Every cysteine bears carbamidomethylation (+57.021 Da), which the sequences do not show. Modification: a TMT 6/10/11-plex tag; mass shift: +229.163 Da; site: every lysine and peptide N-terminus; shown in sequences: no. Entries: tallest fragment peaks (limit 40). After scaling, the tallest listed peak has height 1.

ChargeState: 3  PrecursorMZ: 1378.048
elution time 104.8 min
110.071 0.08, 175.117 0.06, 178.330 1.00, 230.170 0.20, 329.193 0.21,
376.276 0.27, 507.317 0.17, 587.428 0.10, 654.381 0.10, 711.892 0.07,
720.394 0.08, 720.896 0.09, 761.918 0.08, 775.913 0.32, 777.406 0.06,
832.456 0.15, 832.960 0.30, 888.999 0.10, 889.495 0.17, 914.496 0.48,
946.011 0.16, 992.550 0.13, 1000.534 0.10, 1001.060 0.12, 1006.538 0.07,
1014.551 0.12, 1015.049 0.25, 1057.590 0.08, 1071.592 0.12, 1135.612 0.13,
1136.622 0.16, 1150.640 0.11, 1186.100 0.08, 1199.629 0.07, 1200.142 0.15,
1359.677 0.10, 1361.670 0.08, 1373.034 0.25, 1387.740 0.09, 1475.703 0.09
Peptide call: KASFEEASNQLINHIEQFLDTNETPYFMK, 99%
Mods: only the fixed ones
Molecular formula: C178[13C]12H290N41[15N]3O56S
Calculated monoisotopic mass: 4131.1232 Da
Explained intensity: 48%
Bonds covered: 15 of 28
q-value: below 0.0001
Organism: Homo sapiens
Matched peaks: imm. H at 110.071; cleaved tag at 230.170; y(1) at 376.276; y(2) at 507.317; b(1) at 587.428; y(3) at 654.381; b(9)++ at 711.892; b(10)++ at 775.913; b(11)++ at 832.456; b(12)++ at 888.999; b(12)++ 13C at 889.495; y(5) at 914.496; b(13)++ at 946.011; b(14)++ at 1014.551; b(14)++ 13C at 1015.049; b(16)++ at 1135.612; b(6) at 1150.640; b(17)++ at 1199.629; y(9) at 1359.677

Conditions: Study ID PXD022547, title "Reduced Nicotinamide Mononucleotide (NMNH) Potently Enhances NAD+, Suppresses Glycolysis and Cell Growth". Sampled organism(s): Homo sapiens. Sample details: material: cultured cells. The protease used was trypsin. Spectra were recorded on Orbitrap Fusion Lumos using HCD fragmentation.